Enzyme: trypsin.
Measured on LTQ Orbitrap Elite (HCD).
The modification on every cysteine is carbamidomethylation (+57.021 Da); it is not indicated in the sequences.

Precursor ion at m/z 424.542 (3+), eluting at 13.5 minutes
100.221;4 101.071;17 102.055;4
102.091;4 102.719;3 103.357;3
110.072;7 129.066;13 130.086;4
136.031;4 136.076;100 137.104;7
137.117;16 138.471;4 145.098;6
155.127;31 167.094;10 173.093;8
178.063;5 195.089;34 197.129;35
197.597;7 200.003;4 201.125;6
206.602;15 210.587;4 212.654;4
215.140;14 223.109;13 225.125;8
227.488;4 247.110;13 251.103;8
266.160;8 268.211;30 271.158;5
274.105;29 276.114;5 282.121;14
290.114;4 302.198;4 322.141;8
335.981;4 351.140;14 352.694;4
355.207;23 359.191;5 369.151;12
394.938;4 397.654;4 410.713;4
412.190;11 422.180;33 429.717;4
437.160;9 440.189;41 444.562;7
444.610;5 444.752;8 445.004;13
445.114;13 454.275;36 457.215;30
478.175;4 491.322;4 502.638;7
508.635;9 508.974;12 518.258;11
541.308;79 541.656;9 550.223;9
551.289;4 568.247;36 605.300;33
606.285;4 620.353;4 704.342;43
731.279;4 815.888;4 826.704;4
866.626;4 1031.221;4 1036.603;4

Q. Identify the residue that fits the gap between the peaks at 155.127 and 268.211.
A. Gap 113.084: leucine or isoleucine (L/I), residue mass 113.084.

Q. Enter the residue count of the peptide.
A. Number of residues: 12.

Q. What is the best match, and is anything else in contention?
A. GHSSAQYSGEIK[Label:13C(6)15N(2)] (prob. 99%)

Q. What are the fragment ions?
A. 155.13 [y1+] | 268.21 [y2+] | 454.28 [y4+] | 541.31 [y5+] | 271.16 [y5++] | 195.09 [b2+] | 282.12 [b3+] | 369.15 [b4+] | 440.19 [b5+] | 568.25 [b6+] | 137.12 [y1-H2O+] | 351.14 [b4-H2O+] | 422.18 [b5-H2O+] | 276.11 [b6-NH3++] | 167.09 [a2+] | 412.19 [a5+] | 223.11 [internal YS-CO] | 251.10 [internal YS] | 274.11 [internal SGE] | 437.16 [internal YSGE] | 101.07 [immonium Q] | 102.06 [immonium E] | 110.07 [immonium H] | 136.08 [immonium Y]